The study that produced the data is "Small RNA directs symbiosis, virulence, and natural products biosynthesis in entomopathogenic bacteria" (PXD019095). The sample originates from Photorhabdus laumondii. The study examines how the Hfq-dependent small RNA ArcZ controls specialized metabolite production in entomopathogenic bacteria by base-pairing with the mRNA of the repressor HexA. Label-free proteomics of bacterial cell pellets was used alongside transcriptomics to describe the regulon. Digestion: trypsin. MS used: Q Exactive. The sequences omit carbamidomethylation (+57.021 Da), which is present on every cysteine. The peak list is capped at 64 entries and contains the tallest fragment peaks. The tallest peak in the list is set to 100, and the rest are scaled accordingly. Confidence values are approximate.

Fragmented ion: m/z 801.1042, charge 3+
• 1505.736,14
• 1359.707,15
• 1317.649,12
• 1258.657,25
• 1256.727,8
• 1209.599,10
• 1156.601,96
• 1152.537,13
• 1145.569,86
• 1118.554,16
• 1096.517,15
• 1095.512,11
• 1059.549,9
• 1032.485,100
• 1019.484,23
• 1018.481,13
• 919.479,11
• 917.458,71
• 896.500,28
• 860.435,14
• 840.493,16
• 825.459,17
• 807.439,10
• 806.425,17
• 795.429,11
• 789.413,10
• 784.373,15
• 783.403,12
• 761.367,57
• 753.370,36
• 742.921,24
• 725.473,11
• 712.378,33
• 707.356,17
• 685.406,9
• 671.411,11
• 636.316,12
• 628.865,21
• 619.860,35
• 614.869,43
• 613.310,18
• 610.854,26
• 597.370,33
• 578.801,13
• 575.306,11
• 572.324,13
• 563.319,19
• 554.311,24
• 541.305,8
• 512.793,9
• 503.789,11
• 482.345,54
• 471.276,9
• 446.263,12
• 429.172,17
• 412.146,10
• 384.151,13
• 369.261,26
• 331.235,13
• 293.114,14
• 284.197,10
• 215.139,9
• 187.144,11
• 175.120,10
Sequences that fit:
1. RIVIN[+0.9840]KDTTTIIDGVGEEDAIK, fairly confident, 90%
Formula: C103H177N27O38 | Monoisotopic mass: 2400.2748 Da | Mass error: +6.7 ppm | Protein: Chaperonin GroEL (groEL, Q7MAZ7) | Protein's organism: Photorhabdus laumondii | Neutral mass: 2400.291 Da
Identified fragments: 187.144 -> int TI-CO, 215.139 -> int TI, 331.235 -> y3, 369.261 -> b3, 446.263 -> y4, 471.276 -> b8++, 482.345 -> b4, 512.793 -> b9-H2O++, 563.319 -> b10-H2O++, 572.324 -> b10++, 575.306 -> y5, 597.370 -> b5, 619.860 -> b11-H2O++, 628.865 -> b11++, 685.406 -> b12++, 725.473 -> b6, 742.921 -> b13++, 761.367 -> y7, 795.429 -> parent-NH3+++, 840.493 -> b7, 860.435 -> y8, 917.458 -> y9, 1032.485 -> y10, 1145.569 -> y11, 1256.727 -> b11, 1258.657 -> y12, 1359.707 -> y13